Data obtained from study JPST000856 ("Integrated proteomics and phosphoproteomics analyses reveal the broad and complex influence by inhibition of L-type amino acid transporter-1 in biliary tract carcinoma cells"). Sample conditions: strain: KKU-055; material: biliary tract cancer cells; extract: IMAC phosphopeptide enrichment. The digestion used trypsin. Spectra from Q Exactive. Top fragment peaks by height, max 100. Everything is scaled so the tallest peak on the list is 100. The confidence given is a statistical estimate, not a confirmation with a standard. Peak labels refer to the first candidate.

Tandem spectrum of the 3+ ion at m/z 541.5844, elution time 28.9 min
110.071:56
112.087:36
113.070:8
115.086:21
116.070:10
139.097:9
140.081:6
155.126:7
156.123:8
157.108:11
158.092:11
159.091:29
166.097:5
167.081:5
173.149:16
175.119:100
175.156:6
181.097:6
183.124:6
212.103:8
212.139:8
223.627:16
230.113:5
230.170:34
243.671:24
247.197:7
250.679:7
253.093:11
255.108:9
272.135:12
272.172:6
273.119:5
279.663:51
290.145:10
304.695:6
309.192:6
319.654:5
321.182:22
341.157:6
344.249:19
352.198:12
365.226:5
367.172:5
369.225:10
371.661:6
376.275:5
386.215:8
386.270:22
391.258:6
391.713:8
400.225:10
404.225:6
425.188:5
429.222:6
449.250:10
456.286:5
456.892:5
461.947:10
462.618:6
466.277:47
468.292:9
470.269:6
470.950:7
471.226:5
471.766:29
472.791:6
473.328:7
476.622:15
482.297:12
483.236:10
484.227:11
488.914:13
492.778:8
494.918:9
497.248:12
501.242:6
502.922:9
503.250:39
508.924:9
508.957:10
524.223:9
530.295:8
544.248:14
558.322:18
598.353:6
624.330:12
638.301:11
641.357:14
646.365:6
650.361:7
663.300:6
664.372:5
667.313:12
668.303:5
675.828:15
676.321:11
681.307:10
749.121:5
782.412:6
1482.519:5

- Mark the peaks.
  175.119 -> y1, 290.145 -> y2, 223.627 -> y3++, 386.270 -> b1, 558.322 -> b3, 279.663 -> b3++, 157.108 -> y1-H2O, 158.092 -> y1-NH3, 272.135 -> y2-H2O, 273.119 -> y2-NH3, 429.222 -> y3-NH3, 544.248 -> y4-NH3, 681.307 -> y5-NH3, 341.157 -> y5-NH3++, 484.227 -> y7-H3PO4++, 641.357 -> b4-H3PO4, 321.182 -> b4-H3PO4++, 675.828 -> b9-H3PO4++, 508.924 -> precursor-H3PO4+++, 524.223 -> int. HDRD, 110.071 -> imm H, 112.087 -> imm R-NH3, 159.091 -> imm W, 230.170 -> cleaved tag

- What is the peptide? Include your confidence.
  [TMT6plex]-RGDT[Phospho]WHDRDR (0.99)

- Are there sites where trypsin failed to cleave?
  Cleavage did not occur after R1 and R8; the total is 2.

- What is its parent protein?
  Nuclear RNA export factor 1 (NXF1, Q9UBU9), residues 82 to 91.

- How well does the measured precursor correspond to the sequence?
  The mass error is 0.0 ppm, as the calculated m/z is 541.5844.